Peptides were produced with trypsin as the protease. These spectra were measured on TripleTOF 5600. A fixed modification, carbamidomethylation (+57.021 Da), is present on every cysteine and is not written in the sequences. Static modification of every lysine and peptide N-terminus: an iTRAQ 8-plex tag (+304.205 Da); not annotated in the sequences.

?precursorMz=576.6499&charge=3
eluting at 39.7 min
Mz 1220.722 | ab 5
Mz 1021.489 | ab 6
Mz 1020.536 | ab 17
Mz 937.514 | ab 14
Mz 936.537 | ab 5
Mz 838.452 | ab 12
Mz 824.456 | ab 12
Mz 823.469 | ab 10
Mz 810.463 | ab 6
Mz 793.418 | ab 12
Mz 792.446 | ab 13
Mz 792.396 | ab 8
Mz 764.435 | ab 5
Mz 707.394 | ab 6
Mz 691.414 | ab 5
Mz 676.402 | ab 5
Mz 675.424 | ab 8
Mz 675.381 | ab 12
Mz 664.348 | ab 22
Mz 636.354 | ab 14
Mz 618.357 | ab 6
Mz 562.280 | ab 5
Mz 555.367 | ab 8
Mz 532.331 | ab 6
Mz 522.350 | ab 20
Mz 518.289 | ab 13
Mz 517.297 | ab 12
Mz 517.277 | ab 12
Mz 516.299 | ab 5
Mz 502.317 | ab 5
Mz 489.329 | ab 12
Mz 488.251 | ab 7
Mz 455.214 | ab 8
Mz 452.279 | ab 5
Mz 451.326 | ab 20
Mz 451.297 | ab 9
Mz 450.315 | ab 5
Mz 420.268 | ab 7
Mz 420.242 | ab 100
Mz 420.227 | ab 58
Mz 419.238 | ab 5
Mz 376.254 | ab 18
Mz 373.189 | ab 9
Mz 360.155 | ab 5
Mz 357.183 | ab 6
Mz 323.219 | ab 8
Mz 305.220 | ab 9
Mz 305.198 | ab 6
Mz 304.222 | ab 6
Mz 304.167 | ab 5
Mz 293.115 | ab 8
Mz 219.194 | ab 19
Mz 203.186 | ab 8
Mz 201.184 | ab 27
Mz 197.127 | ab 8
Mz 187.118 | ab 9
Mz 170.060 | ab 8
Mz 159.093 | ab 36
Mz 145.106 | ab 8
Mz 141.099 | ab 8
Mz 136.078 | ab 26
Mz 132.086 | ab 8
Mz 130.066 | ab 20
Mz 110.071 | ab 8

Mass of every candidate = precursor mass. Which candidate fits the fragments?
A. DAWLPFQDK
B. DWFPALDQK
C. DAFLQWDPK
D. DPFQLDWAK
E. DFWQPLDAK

Answer D: DPFQLDWAK. The b and y ion matches total 2 for A, 2 for B, 2 for C, 8 for D and 3 for E.

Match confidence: almost certain, 99%
Explained peaks:
420.242  b1
159.093  immonium W
664.348  b3
451.326  y1
522.350  y2
1020.536  b6
636.354  a3
517.297  b2
823.469  y4
373.189  internal-PFQ
936.537  y5
691.414  y3-NH3